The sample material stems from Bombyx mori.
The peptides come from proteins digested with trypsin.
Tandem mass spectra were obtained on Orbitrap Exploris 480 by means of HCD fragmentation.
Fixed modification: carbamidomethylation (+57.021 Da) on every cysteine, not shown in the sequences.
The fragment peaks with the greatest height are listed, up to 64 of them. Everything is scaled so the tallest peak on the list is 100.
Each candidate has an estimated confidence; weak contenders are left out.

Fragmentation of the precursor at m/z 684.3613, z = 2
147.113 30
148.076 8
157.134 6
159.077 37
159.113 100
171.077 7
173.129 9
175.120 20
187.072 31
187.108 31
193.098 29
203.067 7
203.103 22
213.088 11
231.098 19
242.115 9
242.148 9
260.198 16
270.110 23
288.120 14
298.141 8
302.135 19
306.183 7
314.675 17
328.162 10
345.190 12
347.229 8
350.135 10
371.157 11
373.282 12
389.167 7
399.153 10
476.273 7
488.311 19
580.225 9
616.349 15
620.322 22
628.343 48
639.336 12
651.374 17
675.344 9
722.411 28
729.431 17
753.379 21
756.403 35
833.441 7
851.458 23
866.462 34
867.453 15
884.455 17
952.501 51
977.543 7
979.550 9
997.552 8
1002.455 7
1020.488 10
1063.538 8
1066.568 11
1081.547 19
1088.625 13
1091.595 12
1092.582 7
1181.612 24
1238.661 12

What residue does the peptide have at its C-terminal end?
K (lysine).

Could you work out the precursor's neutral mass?
The neutral mass is 1366.708 Da, from (m/z − 1.00728) × 2.

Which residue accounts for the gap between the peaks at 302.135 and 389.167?
It works out to 87.032, which fits serine (S) (residue mass 87.032).

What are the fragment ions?
m/z 147.113: y1
m/z 347.229: y3
m/z 476.273: y4
m/z 639.336: y5
m/z 753.379: y6
m/z 866.462: y7
m/z 979.550: y8
m/z 1181.612: y10
m/z 187.108: b2
m/z 302.135: b3
m/z 389.167: b4
m/z 371.157: b4-H2O
m/z 159.113: a2

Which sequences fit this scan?
SVDSLLNYETVK
Est. probability: 0.90
Probable co-eluting peptide: DATETEAYDILK, charge 2, m/z 684.82; its peaks: b2 187.072, y2 260.198, b3 288.120, y3 373.282, y4 488.311, y5 651.374, y6 722.411, y7 851.458, y8 952.501, y9 1081.547